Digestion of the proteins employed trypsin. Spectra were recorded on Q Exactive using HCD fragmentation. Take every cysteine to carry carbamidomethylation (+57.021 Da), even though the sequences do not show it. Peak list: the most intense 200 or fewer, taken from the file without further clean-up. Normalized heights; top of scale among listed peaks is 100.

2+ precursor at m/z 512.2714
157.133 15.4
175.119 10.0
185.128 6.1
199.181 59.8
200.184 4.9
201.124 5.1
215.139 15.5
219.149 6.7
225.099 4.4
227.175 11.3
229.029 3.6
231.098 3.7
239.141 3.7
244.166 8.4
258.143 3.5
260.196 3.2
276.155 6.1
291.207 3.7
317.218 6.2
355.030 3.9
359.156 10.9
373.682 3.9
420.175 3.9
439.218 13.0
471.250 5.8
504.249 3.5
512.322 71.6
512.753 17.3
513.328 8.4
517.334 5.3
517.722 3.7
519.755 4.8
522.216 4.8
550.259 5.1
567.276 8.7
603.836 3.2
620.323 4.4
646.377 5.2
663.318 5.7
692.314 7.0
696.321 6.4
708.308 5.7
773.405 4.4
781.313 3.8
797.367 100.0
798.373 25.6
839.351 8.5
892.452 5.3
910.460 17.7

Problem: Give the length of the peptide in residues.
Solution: It contains 8 residues.

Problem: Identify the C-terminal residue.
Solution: Lysine, symbol K.

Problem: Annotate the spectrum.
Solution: 276.16: y2; 439.22: y3; 567.28: y4; 696.32: y5; 797.37: y6; 227.18: b2; 258.14: y2-H2O; 199.18: a2; 215.14: internal-IT; 231.10: internal-TE; 359.16: internal-TEQ; 522.22: internal-TEQY; 200.18: a2 13C; 798.37: y6 13C

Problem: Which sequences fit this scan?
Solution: IITEQYEK (prob. 99%)

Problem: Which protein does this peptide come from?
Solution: ATP-dependent zinc metalloprotease FtsH (ftsH, O67077), residues 554 to 561.

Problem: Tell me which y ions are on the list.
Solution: y2, y3, y4, y5 and y6.

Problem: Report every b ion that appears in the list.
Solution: b2.

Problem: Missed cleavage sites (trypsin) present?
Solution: Count: 0.